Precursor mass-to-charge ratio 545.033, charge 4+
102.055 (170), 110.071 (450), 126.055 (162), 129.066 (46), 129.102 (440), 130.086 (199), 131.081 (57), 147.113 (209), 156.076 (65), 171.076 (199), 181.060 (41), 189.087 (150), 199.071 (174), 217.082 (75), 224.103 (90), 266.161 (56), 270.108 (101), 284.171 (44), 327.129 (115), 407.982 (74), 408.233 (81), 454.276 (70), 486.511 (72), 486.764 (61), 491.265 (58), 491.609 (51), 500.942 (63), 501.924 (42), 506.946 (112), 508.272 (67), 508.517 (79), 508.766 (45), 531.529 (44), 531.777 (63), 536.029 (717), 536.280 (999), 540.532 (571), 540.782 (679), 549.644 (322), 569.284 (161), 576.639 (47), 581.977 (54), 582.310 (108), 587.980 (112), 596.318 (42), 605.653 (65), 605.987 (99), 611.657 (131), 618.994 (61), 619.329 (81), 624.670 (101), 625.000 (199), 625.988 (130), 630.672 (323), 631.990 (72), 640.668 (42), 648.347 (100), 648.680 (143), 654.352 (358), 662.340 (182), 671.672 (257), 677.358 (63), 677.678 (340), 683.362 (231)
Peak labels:
147.113 → y(1) +K
284.171 → y(2) +H
454.276 → y(4) +VA
549.644 → y(14)(3+)
587.980 → y(15)(3+) +D
630.672 → y(17)(3+) +GA
654.352 → y(18)(3+) +A
683.362 → y(19)(3+) +S
217.082 → b(2) +ES
631.990 → b(18)(3+)
677.678 → b(19)(3+) +H
129.102 → y(1)-H2O
130.086 → y(1)-NH3
266.161 → y(2)-H2O
199.071 → b(2)-H2O
270.108 → b(3)-H2O
327.129 → b(4)-H2O
102.055 → a(1)
189.087 → a(2)
540.532 → prec-H2O(4+)
540.782 → prec-NH3(4+)
129.066 → internal AG
110.071 → imm(H)
Proposed sequence: ESAGADTRPTVRPRNDVAHK
How sure: 90%
Elemental formula: C89H149N33O31
Calculated monoisotopic mass: 2176.1097 Da
Share of listed intensity explained: 50%
Protein: NADH dehydrogenase [ubiquinone] iron-sulfur protein 3, mitochondrial (NDUFS3, O75489)
Measured neutral mass: 2176.103 Da
Order not shown by the fragments: G4-A5, T7-D16, V17-A18

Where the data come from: Taxonomy: Homo sapiens. Conditions of this sample: method: Q Exactive, LC-MS/MS. The proteins underwent trypsin digestion. Note that fragmentation was by HCD.